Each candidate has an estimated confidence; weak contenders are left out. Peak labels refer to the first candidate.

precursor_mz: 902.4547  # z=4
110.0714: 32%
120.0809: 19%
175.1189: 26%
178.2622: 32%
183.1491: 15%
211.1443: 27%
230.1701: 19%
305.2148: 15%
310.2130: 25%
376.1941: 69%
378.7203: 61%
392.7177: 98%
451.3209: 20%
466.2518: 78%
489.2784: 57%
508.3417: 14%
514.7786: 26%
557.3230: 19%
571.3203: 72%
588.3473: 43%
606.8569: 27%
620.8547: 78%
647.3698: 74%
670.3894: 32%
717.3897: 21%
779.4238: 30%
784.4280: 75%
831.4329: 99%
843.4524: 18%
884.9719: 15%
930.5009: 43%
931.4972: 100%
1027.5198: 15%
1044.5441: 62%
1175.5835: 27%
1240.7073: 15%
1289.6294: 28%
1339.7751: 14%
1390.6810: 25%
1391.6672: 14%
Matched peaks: 110.0714 (imm H) | 120.0809 (imm F) | 175.1189 (y1) | 183.1491 (PL-CO internal) | 211.1443 (PL internal) | 305.2148 (intact tag) | 310.2130 (PLV internal) | 376.1941 (y3) | 392.7177 (b4 2+) | 466.2518 (b5 2+) | 489.2784 (y4) | 514.7786 (b6 2+) | 571.3203 (b7 2+) | 588.3473 (y5) | 620.8547 (b8 2+) | 647.3698 (b3) | 670.3894 (b9 2+) | 717.3897 (y6) | 779.4238 (b10 2+) | 784.4280 (b4) | 831.4329 (y7) | 843.4524 (b11 2+) | 884.9719 (b12-H2O 2+) | 930.5009 (y8) | 931.4972 (b5) | 1027.5198 (y9-NH3) | 1044.5441 (y9) | 1175.5835 (y10) | 1240.7073 (b8) | 1289.6294 (y11) | 1339.7751 (b9) | 1390.6810 (y12)
Potential peptides:
1. (tmtpro)-LNDHFPLVVW(diox)QTGSGTQTNMNVNEVISNR 90%
PTMs: a TMTpro tag on the N-terminus and dioxidation on W10
Chemical formula: C149[13C]7H245N43[15N]2O51S
Precursor mass error: +1.1 ppm
Explained intensity: 87%
Backbone bonds with an ion: 20 of 28
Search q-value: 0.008
Protein: Fumarate hydratase, mitochondrial (Fh, P97807)
Location: 129-157
Organism: Mus musculus
Neutral mass: 3605.790 Da
Residues the ladder does not order: L1-D3, T12-Q17, S27-N28

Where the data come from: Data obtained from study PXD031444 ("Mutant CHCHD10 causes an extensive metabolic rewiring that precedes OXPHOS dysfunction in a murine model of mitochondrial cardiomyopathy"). This one is from Mus musculus. The sample: material: heart. Digestion was done with trypsin. Acquisition details: instrument Orbitrap Fusion Lumos, fragmentation HCD.